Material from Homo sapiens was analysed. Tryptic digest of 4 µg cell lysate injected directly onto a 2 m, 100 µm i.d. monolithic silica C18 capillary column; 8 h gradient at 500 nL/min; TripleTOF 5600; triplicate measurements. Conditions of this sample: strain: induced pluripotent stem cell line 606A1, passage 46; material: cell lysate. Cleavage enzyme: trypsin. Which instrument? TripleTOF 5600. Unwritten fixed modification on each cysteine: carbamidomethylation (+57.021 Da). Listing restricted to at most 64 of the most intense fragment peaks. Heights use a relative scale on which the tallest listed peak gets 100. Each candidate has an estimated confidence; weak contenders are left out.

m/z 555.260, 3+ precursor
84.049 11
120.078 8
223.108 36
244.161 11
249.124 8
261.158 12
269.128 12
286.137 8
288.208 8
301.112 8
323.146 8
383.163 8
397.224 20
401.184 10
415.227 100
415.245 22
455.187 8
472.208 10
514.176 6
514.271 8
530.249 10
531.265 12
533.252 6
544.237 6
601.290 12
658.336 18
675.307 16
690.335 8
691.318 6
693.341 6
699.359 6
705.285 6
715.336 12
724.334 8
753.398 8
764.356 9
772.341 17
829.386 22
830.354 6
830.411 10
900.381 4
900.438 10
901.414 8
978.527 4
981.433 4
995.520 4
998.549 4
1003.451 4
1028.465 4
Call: SYLSGGAGAAGGGGADPGNK (good, 90%)
Modified residues: none; Molecular formula: C68H106N22O27; Theoretical neutral mass: 1662.7598 Da; Bonds covered: 8 of 19; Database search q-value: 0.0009; Measured neutral mass: 1662.758 Da; Order taken from the database: S1-A7, G8-A9, P17-G18, N19-K20
Interpreted peaks:
y2 261.158
y4 415.227
y5 530.249
y6 601.290
y8 715.336
y10 829.386
y13 1028.465
b9 764.356
b8-H2O 675.307
a2 223.108
internal-GGAD 301.112